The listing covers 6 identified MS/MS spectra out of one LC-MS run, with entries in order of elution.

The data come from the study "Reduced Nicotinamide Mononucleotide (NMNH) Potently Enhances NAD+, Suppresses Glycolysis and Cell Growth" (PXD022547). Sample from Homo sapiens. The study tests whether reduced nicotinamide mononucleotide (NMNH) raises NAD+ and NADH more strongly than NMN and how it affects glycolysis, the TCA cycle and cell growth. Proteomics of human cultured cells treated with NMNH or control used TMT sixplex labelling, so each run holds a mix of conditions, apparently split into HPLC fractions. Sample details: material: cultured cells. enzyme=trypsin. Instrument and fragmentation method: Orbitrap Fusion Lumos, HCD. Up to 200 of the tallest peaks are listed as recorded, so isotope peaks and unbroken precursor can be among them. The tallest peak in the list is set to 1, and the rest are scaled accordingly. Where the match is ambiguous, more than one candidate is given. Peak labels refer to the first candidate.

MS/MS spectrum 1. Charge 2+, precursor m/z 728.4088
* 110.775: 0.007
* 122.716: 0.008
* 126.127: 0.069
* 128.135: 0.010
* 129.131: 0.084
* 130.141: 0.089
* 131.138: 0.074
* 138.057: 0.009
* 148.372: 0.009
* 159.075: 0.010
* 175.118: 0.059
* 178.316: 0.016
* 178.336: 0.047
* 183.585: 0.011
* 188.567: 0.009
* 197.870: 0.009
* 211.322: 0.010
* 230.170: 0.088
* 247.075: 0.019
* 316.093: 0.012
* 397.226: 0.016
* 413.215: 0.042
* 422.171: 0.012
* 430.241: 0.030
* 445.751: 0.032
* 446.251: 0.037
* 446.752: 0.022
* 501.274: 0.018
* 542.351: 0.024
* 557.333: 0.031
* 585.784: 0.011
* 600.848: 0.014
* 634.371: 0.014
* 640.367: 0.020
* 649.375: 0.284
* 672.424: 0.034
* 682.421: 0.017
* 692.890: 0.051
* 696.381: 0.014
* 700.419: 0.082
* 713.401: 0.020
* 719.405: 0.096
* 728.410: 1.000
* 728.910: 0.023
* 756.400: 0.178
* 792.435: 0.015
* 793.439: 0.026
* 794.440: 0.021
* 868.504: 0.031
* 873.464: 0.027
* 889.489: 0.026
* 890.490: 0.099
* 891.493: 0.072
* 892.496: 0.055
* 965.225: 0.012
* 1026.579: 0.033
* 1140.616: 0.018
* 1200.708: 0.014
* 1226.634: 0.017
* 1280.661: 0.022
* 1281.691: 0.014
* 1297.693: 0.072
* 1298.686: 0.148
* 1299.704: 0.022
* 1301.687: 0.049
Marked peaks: 175.118 -> y1+, 430.241 -> y4+, 501.274 -> y5+, 756.400 -> y8+, 557.333 -> y9++, 600.848 -> y10++, 649.375 -> y11++, 692.890 -> y12++, 159.075 -> b2+, 700.419 -> b5+, 868.504 -> b7+, 1026.579 -> b9+, 1281.691 -> b12+, 413.215 -> y4-NH3+, 640.367 -> y11-H2O++, 672.424 -> a5+, 719.405 -> parent-H2O++, 728.410 -> parent++, 542.351 -> PSK(+229.16) internal, 230.170 -> whole tag, 126.127 -> reporter, 128.135 -> reporter, 129.131 -> reporter, 130.141 -> reporter, 131.138 -> reporter, 728.910 -> parent++ M+1
Match: ASPSK(+229.16)PASAPASR
Confidence in the match: 0.99

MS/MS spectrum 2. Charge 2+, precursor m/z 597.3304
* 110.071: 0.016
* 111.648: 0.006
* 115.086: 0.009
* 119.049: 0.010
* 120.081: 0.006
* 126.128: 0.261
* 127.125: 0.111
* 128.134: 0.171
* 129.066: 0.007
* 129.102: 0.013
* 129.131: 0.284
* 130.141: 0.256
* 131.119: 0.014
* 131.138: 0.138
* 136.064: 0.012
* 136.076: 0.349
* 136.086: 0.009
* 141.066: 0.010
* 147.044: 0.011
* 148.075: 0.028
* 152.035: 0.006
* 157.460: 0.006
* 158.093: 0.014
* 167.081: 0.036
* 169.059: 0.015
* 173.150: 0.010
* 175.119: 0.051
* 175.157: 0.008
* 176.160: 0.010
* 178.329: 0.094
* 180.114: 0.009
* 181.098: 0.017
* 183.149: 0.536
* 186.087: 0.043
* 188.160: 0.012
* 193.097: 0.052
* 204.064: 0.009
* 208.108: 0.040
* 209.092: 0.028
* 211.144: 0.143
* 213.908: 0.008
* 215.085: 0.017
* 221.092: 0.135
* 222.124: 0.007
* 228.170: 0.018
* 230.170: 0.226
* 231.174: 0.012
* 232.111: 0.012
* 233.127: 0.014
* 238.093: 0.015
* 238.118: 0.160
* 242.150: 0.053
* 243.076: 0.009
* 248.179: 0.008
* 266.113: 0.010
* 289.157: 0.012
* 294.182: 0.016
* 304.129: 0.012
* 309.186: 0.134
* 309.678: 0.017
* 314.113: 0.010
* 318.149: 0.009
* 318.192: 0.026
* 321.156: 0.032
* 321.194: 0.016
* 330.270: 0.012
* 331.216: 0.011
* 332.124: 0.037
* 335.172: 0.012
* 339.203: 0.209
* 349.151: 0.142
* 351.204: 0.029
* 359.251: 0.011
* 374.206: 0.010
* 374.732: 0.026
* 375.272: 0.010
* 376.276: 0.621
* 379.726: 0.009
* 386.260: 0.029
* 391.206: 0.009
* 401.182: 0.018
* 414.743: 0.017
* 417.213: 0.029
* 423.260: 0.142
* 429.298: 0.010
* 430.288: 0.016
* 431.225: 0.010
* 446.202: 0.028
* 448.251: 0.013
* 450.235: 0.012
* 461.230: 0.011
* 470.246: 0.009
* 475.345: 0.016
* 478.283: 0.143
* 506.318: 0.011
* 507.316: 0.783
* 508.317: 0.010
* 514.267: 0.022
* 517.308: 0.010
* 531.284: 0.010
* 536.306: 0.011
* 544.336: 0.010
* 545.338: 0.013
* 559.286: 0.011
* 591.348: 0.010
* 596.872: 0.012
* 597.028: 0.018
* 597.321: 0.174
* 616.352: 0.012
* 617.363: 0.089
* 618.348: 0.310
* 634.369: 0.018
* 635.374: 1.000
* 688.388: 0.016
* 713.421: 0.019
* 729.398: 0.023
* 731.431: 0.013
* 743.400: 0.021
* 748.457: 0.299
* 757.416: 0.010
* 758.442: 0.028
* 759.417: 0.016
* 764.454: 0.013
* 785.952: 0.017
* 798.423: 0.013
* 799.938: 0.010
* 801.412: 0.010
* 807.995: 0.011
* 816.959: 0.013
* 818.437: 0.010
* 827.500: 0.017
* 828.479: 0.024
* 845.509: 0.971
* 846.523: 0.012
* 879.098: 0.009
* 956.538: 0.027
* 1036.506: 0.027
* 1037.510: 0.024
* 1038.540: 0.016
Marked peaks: 376.276 -> y1+, 507.316 -> y2+, 635.374 -> y3+, 748.457 -> y4+, 374.732 -> y4++, 845.509 -> y5+, 423.260 -> y5++, 221.092 -> b2+, 349.151 -> b3+, 446.202 -> b4+, 559.286 -> b5+, 359.251 -> y1-NH3+, 617.363 -> y3-H2O+, 618.348 -> y3-NH3+, 731.431 -> y4-NH3+, 828.479 -> y5-NH3+, 414.743 -> y5-NH3++, 956.538 -> y6-NH3+, 332.124 -> b3-NH3+, 193.097 -> a2+, 321.156 -> a3+, 158.093 -> GQ-CO internal, 183.149 -> PI-CO internal, 186.087 -> GQ internal, 211.144 -> PI internal, 242.150 -> IQ internal, 339.203 -> QPI internal, 470.246 -> PIQM internal, 136.076 -> Imm-Y, 230.170 -> whole tag, 126.128 -> reporter, 127.125 -> reporter, 128.134 -> reporter, 129.131 -> reporter, 130.141 -> reporter, 131.138 -> reporter, 231.174 -> whole tag M+1, 508.317 -> y2+ M+1
Match: YGQPIQMK(+229.16)
Confidence in the match: 0.99

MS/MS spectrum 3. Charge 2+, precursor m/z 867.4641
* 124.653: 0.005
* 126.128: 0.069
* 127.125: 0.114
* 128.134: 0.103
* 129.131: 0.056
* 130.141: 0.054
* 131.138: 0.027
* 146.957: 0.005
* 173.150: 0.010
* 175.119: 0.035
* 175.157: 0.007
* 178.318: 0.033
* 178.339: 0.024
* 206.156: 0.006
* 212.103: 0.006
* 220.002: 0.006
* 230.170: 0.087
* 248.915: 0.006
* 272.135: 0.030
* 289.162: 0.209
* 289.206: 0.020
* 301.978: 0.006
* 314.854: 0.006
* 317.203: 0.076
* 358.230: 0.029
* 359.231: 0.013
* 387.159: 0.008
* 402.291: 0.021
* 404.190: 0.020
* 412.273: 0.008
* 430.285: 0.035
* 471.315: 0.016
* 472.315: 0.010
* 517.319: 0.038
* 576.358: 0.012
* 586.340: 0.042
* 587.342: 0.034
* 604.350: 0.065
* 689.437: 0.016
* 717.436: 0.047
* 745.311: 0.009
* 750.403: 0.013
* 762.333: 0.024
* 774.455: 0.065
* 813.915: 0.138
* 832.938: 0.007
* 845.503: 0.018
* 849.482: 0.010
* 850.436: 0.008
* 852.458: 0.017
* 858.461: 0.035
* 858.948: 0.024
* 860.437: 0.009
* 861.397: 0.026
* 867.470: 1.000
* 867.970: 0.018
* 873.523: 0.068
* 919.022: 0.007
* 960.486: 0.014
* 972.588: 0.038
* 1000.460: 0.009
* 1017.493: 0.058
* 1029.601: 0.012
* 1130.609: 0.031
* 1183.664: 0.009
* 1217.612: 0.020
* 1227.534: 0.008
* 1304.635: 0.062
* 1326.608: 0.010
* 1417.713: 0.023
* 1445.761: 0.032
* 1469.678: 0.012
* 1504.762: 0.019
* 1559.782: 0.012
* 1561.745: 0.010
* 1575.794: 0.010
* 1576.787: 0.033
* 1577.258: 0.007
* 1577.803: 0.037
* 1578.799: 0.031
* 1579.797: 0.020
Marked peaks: 175.119 -> y1+, 289.162 -> y2+, 404.190 -> y3+, 762.333 -> y7+, 861.397 -> y8+, 960.486 -> y9+, 1017.493 -> y10+, 1217.612 -> y12+, 1304.635 -> y13+, 1417.713 -> y14+, 317.203 -> b1+, 430.285 -> b2+, 517.319 -> b3+, 604.350 -> b4+, 717.436 -> b5+, 774.455 -> b6+, 873.523 -> b7+, 972.588 -> b8+, 1029.601 -> b9+, 1445.761 -> b13+, 1559.782 -> b14+, 272.135 -> y2-NH3+, 387.159 -> y3-NH3+, 745.311 -> y7-NH3+, 1000.460 -> y10-NH3+, 412.273 -> b2-H2O+, 586.340 -> b4-H2O+, 1183.664 -> b11-H2O+, 289.206 -> a1+, 402.291 -> a2+, 576.358 -> a4+, 689.437 -> a5+, 858.461 -> parent-H2O++, 858.948 -> parent-NH3++, 230.170 -> whole tag, 126.128 -> reporter, 127.125 -> reporter, 128.134 -> reporter, 129.131 -> reporter, 130.141 -> reporter, 131.138 -> reporter
Match: (+229.16)-SISSIGVVGTAEDNR
Confidence in the match: 0.99

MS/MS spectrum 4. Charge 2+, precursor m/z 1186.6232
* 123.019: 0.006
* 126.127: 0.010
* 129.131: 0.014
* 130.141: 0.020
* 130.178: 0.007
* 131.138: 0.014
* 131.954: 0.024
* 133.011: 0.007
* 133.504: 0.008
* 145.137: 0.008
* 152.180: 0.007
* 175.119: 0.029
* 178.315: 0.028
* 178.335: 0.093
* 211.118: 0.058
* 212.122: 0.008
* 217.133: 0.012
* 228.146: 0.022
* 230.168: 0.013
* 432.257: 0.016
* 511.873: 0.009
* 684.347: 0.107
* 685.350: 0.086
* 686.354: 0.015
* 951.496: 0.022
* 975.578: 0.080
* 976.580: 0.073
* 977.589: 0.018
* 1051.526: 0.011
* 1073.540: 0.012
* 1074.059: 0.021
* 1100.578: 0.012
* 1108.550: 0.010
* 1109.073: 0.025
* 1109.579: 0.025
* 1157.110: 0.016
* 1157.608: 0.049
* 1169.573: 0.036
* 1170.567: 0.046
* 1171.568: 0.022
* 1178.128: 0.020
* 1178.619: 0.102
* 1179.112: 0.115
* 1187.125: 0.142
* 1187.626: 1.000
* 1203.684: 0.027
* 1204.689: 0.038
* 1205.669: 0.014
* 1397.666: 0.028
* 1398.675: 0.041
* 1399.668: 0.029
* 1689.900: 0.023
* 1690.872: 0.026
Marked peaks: 175.119 -> y1+, 432.257 -> y4+, 975.578 -> y7+, 1203.684 -> y9+, 228.146 -> b2+, 684.347 -> b6+, 1169.573 -> b11+, 1397.666 -> b13+, 211.118 -> b2-NH3+, 1178.128 -> parent-NH3++, 230.168 -> whole tag, 126.127 -> reporter, 129.131 -> reporter, 130.141 -> reporter, 131.138 -> reporter, 212.122 -> b2-NH3+ M+1, 685.350 -> b6+ M+1, 686.354 -> b6+ M+2, 976.580 -> y7+ M+1, 977.589 -> y7+ M+2, 1170.567 -> b11+ M+1, 1171.568 -> b11+ M+2, 1204.689 -> y9+ M+1, 1398.675 -> b13+ M+1, 1399.668 -> b13+ M+2
Match: ARPFPDGLAEDIDK(+229.16)GEVSAR
Confidence in the match: 0.90

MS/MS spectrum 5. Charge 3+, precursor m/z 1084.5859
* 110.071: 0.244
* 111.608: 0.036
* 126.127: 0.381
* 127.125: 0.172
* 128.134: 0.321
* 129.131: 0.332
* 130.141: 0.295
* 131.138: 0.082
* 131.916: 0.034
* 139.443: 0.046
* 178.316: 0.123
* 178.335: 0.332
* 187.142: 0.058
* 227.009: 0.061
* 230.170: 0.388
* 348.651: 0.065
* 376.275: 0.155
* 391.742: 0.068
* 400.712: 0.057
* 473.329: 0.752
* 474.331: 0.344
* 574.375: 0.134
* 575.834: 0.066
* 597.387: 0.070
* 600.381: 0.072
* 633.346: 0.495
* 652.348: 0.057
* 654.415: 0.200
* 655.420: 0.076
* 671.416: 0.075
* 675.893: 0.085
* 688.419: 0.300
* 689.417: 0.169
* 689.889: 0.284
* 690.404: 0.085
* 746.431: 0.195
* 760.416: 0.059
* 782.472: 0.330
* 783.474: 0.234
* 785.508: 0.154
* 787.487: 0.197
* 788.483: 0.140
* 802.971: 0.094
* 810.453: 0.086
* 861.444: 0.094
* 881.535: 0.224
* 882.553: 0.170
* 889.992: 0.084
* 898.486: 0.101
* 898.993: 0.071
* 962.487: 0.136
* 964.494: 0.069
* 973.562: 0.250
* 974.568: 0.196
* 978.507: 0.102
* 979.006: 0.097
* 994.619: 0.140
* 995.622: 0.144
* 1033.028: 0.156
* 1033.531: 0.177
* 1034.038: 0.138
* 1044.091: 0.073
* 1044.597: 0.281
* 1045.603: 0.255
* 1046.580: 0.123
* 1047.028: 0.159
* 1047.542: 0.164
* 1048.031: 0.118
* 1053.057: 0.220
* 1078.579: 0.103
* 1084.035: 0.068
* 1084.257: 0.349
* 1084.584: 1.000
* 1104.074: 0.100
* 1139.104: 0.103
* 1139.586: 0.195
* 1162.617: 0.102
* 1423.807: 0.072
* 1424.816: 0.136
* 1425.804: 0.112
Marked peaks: 376.275 -> y1+, 861.444 -> y5+, 962.487 -> y6+, 1162.617 -> y8+, 785.508 -> b6+, 882.553 -> b7+, 575.834 -> b9++, 633.346 -> b10++, 689.889 -> b11++, 746.431 -> b12++, 802.971 -> b13++, 1078.579 -> parent-H2O+++, 1084.584 -> parent+++, 110.071 -> Imm-H, 230.170 -> whole tag, 126.127 -> reporter, 127.125 -> reporter, 128.134 -> reporter, 129.131 -> reporter, 130.141 -> reporter, 131.138 -> reporter
Match: SK(+229.16)IVGAPMHDLLLWNNATVTTC(+57.02)HSK(+229.16)
Confidence in the match: 0.90

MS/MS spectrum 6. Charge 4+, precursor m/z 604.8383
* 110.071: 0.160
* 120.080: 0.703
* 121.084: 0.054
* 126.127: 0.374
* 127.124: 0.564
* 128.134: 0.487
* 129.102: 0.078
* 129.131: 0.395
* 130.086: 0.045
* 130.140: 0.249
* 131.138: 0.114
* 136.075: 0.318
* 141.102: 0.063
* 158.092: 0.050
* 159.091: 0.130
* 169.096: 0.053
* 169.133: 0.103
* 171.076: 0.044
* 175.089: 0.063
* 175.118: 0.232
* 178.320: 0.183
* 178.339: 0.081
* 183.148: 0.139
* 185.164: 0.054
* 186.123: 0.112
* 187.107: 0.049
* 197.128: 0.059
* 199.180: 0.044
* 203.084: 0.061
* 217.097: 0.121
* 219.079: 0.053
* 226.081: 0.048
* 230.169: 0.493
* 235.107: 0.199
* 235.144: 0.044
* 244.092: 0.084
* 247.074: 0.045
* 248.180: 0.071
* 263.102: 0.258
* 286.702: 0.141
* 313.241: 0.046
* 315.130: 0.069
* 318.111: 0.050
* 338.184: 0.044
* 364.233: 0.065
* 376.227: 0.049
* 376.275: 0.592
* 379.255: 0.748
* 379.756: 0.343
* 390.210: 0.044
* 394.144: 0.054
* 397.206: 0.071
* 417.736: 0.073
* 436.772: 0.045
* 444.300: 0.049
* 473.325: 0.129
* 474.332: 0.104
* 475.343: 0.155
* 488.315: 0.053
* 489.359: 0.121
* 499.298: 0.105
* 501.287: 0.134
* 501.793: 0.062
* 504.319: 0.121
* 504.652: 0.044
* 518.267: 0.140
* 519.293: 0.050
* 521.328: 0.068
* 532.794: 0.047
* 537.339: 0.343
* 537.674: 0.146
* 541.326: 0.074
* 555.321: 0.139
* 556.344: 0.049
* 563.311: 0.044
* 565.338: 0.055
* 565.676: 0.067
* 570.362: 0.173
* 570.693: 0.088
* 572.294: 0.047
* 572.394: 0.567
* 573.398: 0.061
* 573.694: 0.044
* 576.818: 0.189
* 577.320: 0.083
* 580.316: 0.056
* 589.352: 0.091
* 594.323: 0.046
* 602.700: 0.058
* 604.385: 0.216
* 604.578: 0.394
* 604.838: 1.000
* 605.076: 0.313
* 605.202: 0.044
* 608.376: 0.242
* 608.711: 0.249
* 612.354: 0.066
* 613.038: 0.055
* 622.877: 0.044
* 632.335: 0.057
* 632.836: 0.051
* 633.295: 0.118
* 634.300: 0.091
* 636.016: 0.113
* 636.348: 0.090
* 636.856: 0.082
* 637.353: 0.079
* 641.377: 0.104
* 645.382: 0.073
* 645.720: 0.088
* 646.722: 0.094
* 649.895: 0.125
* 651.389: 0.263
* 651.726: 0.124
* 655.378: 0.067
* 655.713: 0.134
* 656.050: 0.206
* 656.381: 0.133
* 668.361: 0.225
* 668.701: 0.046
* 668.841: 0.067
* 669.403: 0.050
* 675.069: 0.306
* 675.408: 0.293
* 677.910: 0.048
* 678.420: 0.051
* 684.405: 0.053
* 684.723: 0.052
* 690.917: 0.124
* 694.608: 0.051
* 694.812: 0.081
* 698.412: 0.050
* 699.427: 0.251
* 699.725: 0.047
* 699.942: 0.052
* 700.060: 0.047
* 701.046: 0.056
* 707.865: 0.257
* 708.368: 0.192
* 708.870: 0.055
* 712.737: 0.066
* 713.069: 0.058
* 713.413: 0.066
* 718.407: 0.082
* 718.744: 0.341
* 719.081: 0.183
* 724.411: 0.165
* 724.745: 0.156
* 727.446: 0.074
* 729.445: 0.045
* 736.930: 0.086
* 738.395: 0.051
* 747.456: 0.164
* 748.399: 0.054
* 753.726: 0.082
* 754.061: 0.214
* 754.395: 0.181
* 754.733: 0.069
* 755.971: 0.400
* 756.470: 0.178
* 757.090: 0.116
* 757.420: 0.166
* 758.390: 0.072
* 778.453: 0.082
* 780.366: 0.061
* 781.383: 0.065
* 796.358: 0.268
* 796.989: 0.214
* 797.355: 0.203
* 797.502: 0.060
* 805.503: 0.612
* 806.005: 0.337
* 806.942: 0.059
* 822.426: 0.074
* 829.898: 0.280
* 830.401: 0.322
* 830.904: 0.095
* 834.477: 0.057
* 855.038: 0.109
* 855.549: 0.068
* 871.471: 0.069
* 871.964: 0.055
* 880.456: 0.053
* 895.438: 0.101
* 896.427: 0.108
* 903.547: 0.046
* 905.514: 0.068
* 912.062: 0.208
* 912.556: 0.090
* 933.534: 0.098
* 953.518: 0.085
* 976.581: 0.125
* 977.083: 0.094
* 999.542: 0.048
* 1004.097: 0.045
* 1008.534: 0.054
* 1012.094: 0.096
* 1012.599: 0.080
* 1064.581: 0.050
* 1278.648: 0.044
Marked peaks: 175.118 -> y1+, 499.298 -> y5+, 649.895 -> y10++, 699.427 -> y11++, 755.971 -> y12++, 504.319 -> y12+++, 805.503 -> y13++, 537.339 -> y13+++, 855.038 -> y14++, 570.362 -> y14+++, 912.062 -> y15++, 608.376 -> y15+++, 976.581 -> y16++, 651.389 -> y16+++, 1012.094 -> y17++, 675.069 -> y17+++, 718.744 -> y18+++, 757.090 -> y19+++, 263.102 -> b2+, 394.144 -> b3+, 1064.581 -> b17++, 158.092 -> y1-NH3+, 641.377 -> y10-NH3++, 690.917 -> y11-NH3++, 747.456 -> y12-NH3++, 796.989 -> y13-NH3++, 903.547 -> y15-NH3++, 999.542 -> b16-NH3++, 235.107 -> a2+, 604.838 -> parent++++, 315.130 -> AEN internal, 318.111 -> DMA internal, 120.080 -> Imm-F, 230.169 -> whole tag, 126.127 -> reporter, 127.124 -> reporter, 128.134 -> reporter, 129.131 -> reporter, 130.140 -> reporter, 131.138 -> reporter, 121.084 -> Imm-F M+1, 504.652 -> y12+++ M+1, 537.674 -> y13+++ M+1, 570.693 -> y14+++ M+1, 608.711 -> y15+++ M+1, 651.726 -> y16+++ M+1, 675.408 -> y17+++ M+1, 719.081 -> y18+++ M+1, 756.470 -> y12++ M+1, 757.420 -> y19+++ M+1, 806.005 -> y13++ M+1, 912.556 -> y15++ M+1, 977.083 -> y16++ M+1, 1012.599 -> y17++ M+1
Match: FDMAENVVIVASQK(+229.16)RPLGGR
Confidence in the match: 0.99